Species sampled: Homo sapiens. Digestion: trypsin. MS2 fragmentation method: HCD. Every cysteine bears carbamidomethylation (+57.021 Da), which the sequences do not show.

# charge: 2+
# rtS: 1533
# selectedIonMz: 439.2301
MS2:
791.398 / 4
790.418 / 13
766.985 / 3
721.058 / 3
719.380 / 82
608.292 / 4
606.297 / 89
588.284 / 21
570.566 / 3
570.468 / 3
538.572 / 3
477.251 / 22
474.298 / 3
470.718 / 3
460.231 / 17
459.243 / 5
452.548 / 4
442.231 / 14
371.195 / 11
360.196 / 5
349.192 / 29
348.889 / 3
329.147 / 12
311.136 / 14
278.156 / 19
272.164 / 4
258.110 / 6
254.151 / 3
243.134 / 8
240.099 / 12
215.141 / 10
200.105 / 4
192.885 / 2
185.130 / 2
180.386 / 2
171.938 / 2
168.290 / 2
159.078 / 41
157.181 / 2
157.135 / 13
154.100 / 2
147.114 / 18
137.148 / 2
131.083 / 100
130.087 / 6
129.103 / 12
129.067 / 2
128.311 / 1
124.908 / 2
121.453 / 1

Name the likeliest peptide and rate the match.
SAIEQAMK
ID confidence: 99%
Close rivals: none in contention

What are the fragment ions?
131.083: a2
606.297: y5
719.380: y6
159.078: b2
349.192: y3
477.251: y4
588.284: y5-H2O
278.156: y2
147.114: y1
460.231: y4-NH3
442.231: int AIEQ
311.136: int EQA-H2O
790.418: y7
157.135: int AI-CO
329.147: int EQA
129.103: y1-H2O
240.099: int EQ-H2O
371.195: int IEQ
215.141: int IE-CO
243.134: int IE
130.087: y1-NH3
258.110: int EQ
459.243: y4-H2O
360.196: y6²⁺
272.164: b3
200.105: int QA
254.151: b3-H2O
185.130: int AI